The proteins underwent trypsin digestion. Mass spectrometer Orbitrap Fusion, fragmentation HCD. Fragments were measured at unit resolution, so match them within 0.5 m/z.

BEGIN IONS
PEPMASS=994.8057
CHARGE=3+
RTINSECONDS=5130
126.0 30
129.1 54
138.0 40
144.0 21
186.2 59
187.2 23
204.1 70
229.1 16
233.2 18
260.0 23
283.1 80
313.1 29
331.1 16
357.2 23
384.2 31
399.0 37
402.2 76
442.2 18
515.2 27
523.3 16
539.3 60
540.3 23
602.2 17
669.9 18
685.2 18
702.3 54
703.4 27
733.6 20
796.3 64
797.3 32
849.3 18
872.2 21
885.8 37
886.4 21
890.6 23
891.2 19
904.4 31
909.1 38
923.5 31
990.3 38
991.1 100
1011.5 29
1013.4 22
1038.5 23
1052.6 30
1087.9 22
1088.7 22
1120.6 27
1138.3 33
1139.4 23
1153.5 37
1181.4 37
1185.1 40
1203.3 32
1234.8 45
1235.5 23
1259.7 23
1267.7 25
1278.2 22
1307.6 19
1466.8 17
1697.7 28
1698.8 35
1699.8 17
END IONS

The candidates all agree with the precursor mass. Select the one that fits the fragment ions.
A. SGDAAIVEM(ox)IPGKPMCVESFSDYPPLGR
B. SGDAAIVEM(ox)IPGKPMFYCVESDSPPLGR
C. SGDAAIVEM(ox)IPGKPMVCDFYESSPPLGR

A.

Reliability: secure
What each peak is: 442.2 (y4); 539.3 (y5); 702.3 (y6); 904.4 (y8); 1138.3 (y10); 1267.7 (y11); 1697.7 (y15); 990.3 (y18++); 1120.6 (y20++); 1185.1 (y21++); 1234.8 (y22++); 260.0 (b3); 331.1 (b4); 402.2 (b5); 515.2 (b6); 890.6 (b9); 685.2 (y6-NH3); 886.4 (y8-H2O); 313.1 (b4-H2O); 384.2 (b5-H2O); 872.2 (b9-H2O); 849.3 (y15++ or b17-H2O++); 1038.5 (y19-NH3++ or y19-H2O++); 540.3 (y5 isotope); 703.4 (y6 isotope); 1139.4 (y10 isotope); 1698.8 (y15 isotope)